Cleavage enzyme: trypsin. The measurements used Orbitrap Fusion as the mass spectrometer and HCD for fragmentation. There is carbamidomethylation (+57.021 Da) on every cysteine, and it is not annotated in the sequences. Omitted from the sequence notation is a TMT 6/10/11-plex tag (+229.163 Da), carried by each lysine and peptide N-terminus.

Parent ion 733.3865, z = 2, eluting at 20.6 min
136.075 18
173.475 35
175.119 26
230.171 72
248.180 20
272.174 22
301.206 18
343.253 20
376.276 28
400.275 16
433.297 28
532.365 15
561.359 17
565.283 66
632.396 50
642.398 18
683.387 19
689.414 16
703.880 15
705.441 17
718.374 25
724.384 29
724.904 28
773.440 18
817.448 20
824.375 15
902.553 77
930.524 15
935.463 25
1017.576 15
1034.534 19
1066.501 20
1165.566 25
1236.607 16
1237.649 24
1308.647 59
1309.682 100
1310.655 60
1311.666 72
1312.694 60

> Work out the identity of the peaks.
Imm-Y (136.075); y1 (175.119); cleaved tag (230.171); y2 (272.174); b1 (301.206); b2 (400.275); b4 (642.398); parent-H2O²⁺ (724.384); b5 (773.440); y7 (824.375); y9 (1066.501); y10 (1165.566)

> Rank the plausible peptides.
AVLEMYGNSPR
Certainty: 0.99
Lower-ranked matches: nothing close

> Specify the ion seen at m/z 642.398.
m/z 642.398 is labelled b4, which refers to the first 4 residues (AVLE), charge 1+.